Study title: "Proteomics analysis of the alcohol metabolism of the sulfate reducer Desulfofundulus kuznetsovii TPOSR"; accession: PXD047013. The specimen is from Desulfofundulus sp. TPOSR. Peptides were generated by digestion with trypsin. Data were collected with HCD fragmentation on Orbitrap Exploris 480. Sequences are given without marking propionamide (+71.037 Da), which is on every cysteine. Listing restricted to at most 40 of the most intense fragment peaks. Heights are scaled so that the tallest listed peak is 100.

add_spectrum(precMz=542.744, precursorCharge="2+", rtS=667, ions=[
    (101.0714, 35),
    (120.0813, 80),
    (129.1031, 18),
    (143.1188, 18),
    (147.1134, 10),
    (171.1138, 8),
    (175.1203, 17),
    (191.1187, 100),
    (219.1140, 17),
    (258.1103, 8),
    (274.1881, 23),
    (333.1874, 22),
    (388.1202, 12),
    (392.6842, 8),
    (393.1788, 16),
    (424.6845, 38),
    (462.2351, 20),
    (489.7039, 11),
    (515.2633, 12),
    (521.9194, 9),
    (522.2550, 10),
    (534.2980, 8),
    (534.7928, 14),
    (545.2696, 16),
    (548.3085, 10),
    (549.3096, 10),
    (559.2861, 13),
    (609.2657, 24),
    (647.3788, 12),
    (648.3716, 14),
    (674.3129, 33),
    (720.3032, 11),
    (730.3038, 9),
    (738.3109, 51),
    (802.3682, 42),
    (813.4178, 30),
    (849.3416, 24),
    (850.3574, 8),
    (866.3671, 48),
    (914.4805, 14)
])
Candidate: AFQEM[Oxidation]EGTR
Probability: 99%
Calculated monoisotopic mass: 1083.4655 Da; Matched intensity: 66%; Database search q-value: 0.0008; Source protein: 3-isopropylmalate dehydratase large subunit (leuC, A0A1M6ISZ5); Location: 44-52; Measured neutral mass: 1083.473 Da
Ions assigned: 101.0714 Imm-Q; 120.0813 Imm-F; 175.1203 y1; 191.1187 a2; 219.1140 b2; 258.1103 QE internal; 333.1874 y3; 424.6845 y7-H2O^2; 462.2351 y4; 545.2696 y5-CH4SO; 609.2657 y5; 674.3129 y6-CH4SO; 720.3032 y6-H2O; 738.3109 y6; 802.3682 y7-CH4SO; 849.3416 y7-NH3; 866.3671 y7